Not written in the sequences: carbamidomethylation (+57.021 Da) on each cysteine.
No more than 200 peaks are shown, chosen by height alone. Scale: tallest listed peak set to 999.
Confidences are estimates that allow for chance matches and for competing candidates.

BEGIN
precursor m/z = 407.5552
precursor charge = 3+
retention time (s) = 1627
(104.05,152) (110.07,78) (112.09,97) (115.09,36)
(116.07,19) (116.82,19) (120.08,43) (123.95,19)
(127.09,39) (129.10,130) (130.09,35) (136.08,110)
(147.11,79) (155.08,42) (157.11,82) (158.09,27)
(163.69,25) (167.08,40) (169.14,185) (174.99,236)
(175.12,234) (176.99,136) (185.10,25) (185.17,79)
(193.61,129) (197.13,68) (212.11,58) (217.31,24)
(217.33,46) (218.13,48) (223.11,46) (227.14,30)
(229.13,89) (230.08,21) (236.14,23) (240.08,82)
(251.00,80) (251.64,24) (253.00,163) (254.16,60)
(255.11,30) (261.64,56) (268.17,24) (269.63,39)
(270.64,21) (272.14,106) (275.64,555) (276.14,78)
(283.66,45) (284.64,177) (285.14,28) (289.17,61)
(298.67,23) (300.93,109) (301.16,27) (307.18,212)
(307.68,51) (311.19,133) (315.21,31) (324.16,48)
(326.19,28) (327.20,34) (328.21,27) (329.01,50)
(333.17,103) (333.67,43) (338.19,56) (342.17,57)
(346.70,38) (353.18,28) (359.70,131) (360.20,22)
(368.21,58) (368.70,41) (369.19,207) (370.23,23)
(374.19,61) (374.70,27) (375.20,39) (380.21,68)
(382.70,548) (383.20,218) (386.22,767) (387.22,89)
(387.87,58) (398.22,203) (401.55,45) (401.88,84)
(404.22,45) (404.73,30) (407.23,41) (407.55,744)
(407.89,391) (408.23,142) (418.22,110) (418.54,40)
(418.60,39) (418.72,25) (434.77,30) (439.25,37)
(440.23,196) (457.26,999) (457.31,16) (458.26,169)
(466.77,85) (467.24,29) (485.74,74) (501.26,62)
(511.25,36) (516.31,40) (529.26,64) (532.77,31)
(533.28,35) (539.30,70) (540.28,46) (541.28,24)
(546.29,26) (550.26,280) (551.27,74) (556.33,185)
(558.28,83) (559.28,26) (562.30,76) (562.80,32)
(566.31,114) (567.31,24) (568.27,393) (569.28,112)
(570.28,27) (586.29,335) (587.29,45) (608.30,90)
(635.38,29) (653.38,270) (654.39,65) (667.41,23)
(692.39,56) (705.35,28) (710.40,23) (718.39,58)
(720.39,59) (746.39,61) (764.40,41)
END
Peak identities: none
Top hit: no peptide assigned
Observed mass: 1219.644 Da

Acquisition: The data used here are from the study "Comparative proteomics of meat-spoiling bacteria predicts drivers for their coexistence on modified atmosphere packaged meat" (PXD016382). Conditions of this sample: material: bacterial cells; medium: meat simulation medium; time: exponential growth phase. enzyme=trypsin. Instrument: Q Exactive HF-X; fragmentation: HCD.